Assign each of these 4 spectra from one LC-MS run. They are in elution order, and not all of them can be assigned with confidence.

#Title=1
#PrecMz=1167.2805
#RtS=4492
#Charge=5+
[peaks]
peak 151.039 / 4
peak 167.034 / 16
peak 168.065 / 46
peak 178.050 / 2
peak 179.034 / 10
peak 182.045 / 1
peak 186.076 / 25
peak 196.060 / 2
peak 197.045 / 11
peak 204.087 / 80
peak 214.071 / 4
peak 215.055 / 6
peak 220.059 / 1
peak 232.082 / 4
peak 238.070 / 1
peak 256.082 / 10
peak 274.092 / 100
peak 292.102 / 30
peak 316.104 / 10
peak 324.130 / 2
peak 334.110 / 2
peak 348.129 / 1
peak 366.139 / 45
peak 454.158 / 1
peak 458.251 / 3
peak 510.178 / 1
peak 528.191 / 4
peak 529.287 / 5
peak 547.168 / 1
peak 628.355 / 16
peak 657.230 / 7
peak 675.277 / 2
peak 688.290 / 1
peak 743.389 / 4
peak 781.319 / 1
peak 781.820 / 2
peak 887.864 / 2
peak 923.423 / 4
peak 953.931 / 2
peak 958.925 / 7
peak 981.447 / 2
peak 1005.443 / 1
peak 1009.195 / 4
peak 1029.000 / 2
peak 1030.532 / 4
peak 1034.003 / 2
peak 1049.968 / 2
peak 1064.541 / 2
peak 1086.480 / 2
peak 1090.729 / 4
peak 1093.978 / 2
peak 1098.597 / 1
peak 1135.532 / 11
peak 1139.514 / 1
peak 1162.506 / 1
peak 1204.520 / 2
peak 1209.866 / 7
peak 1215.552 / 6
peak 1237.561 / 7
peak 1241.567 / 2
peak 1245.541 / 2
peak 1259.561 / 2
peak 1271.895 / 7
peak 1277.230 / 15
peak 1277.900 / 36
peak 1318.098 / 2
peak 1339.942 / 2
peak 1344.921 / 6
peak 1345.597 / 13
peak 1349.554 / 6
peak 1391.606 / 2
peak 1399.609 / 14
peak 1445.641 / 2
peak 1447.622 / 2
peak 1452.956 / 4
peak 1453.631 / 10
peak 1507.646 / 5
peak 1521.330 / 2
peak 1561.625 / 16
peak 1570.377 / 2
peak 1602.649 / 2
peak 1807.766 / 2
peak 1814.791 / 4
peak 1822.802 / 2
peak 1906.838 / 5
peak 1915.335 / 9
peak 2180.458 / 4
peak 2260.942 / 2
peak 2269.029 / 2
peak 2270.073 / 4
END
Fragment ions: 458.251 y3 +PWR, 529.287 y4 +A, 628.355 y5 +V, 743.389 y6 +D, 1030.532 y9 +STV, 324.130 b3 +ADH, 923.423 b8, 1349.554 b11 +EC(cam)H, 675.277 b11++, 1561.625 b13 +PD, 781.319 b13++, 168.065 HexNAc-2H2O, 186.076 HexNAc-H2O, 204.087 HexNAc, 274.092 NeuAc-H2O, 292.102 NeuAc, 366.139 HexHexNAc, 528.191 Hex2HexNAc, 657.230 HexHexNAcNeuAc, 1277.230 Y1+++, 1344.921 Y2+++, 1452.956 Y4+++, 1915.335 Y1++, 510.178 internal-C(cam)HPD, 781.820 b13++ isotope
Call: ADHKELNDEC(cam)HPDPDVELAHC(cam)N(HexNAc4Hex5NeuAc2)STVDVAPWR with an M+1 precursor
Match confidence: 90%
Other possibilities: none

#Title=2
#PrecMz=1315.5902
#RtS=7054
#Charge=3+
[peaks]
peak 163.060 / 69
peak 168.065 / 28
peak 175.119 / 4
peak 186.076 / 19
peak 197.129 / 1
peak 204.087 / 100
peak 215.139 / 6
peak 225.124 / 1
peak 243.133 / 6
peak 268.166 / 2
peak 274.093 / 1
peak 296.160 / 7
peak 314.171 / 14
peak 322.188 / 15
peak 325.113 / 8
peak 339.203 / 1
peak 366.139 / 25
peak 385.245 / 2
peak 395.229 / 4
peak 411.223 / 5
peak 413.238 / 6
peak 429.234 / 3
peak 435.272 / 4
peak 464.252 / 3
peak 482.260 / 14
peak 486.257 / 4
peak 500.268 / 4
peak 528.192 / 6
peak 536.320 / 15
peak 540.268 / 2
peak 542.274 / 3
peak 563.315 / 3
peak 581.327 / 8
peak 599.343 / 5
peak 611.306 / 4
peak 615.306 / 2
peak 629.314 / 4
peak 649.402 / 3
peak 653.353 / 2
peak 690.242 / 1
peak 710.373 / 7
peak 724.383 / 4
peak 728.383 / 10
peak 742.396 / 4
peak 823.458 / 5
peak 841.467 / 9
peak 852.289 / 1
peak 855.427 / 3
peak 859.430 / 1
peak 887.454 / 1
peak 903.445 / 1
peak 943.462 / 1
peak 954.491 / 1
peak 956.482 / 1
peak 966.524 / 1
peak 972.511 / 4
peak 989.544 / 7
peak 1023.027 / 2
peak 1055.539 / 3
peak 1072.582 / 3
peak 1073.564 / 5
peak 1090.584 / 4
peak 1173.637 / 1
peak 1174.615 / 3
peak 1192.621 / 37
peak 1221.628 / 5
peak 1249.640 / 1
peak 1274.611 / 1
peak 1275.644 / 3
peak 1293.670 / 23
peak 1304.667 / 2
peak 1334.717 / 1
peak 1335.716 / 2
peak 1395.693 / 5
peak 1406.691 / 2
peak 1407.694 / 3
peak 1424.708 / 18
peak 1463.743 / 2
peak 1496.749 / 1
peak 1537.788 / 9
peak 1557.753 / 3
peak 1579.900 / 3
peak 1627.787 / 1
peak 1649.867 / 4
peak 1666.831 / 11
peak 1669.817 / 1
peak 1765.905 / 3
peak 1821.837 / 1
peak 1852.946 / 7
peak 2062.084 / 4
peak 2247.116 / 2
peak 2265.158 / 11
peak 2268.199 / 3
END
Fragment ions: 175.119 y1 +R, 322.188 y2 +F, 435.272 y3 +I, 536.320 y4 +T, 649.402 y5 +I, 989.544 y8 +PEN, 1090.584 y9 +T, 1221.628 y10 +M, 1334.717 y11 +I, 1463.743 y12 +E, 1649.867 y14 +SV, 243.133 b2 +EI, 314.171 b3 +A, 413.238 b4 +V, 500.268 b5 +S, 599.343 b6 +V, 728.383 b7 +E, 841.467 b8 +I, 972.511 b9 +M, 1073.564 b10 +T, 1072.582 y9-H2O, 225.124 b2-H2O, 296.160 b3-H2O, 395.229 b4-H2O, 482.260 b5-H2O, 581.327 b6-H2O, 710.373 b7-H2O, 823.458 b8-H2O, 954.491 b9-H2O, 1055.539 b10-H2O, 1395.693 b13-H2O, 215.139 a2, 385.245 a4, 168.065 HexNAc-2H2O, 186.076 HexNAc-H2O, 204.087 HexNAc, 274.093 NeuAc-H2O, 366.139 HexHexNAc, 528.192 Hex2HexNAc, 2062.084 Y0, 2265.158 Y1, 429.234 internal-SVEI
Call: EIAVSVEIMTPENITIFR, glycosylated (about 1882 Da of glycan, composition uncertain), taking the precursor as the M+1 isotope peak
Match confidence: 90%
Other possibilities: none

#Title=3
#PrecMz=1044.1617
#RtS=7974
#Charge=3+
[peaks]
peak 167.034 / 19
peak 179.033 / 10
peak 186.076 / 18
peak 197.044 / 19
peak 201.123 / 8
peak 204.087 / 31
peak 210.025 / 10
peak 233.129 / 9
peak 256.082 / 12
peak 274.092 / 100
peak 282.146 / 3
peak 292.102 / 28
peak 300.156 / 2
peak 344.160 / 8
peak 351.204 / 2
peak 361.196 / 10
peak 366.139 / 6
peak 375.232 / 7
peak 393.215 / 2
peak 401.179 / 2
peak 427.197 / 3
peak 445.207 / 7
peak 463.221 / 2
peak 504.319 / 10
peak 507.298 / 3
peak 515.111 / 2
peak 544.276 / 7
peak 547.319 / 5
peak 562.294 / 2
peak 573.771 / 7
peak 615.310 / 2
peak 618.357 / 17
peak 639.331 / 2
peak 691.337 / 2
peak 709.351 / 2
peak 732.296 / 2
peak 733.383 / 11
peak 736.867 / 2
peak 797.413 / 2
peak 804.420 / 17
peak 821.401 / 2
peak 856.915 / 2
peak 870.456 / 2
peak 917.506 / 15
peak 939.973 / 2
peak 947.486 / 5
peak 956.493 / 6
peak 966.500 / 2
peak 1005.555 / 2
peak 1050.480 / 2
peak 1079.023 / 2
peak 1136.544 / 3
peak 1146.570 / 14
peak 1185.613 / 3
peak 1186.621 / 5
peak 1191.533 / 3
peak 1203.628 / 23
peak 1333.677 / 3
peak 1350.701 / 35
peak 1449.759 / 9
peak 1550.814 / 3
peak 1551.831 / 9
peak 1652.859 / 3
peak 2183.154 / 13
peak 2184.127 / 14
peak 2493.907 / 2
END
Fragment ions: none made
Call: none found

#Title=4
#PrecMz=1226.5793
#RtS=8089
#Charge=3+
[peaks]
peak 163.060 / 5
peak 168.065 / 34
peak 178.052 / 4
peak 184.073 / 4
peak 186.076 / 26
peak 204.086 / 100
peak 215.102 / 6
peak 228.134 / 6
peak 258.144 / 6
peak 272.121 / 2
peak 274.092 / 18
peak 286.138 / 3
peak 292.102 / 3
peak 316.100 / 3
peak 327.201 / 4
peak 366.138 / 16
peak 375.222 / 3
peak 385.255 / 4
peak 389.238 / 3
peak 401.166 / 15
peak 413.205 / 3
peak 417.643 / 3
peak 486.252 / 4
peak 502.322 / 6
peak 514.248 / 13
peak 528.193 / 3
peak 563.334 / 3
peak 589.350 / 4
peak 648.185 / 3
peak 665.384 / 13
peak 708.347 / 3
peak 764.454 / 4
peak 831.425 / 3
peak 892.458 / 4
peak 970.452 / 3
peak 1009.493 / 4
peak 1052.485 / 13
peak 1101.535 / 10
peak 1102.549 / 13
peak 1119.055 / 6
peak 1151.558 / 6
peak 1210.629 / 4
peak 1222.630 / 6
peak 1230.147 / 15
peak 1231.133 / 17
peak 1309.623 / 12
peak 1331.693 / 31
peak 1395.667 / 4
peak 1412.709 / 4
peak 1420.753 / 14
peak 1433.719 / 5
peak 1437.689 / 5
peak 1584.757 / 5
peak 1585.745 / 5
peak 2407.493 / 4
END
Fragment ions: 389.238 y3 +LEK, 502.322 y4 +L, 665.384 y5 +Y, 764.454 y6 +V, 1210.629 y10, 228.134 b2 +IN, 327.201 b3 +V, 563.334 b5 +VH, 258.144 y2-H2O, 1433.719 b13-H2O, 168.065 HexNAc-2H2O, 186.076 HexNAc-H2O, 204.086 HexNAc, 366.138 HexHexNAc, 528.193 Hex2HexNAc, 1230.147 Y0++, 1331.693 Y1++, 413.205 internal-PISD
Call: INVVHFNNTPISDMLVYLLEK with an N-glycan of about 1216 Da, composition not settled, taking the precursor as the M+2 isotope peak
Match confidence: 90%
Other possibilities: none

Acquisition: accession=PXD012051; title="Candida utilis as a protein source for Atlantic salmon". Taxon: Salmo salar. Atlantic salmon were fed a fishmeal control diet or diets with soybean meal and/or Candida utilis yeast to study distal intestine responses and plasma proteome changes. Plasma from four fish per diet (fishmeal, soybean meal, soybean meal plus 200 g/kg C. utilis, fishmeal plus 200 g/kg C. utilis) was sampled after 30 days of feeding and analysed by label-free proteomics. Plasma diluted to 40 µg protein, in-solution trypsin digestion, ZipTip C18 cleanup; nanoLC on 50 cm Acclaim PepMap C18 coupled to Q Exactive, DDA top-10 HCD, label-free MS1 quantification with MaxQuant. The enzyme used for digestion was trypsin. Data were collected on Q Exactive.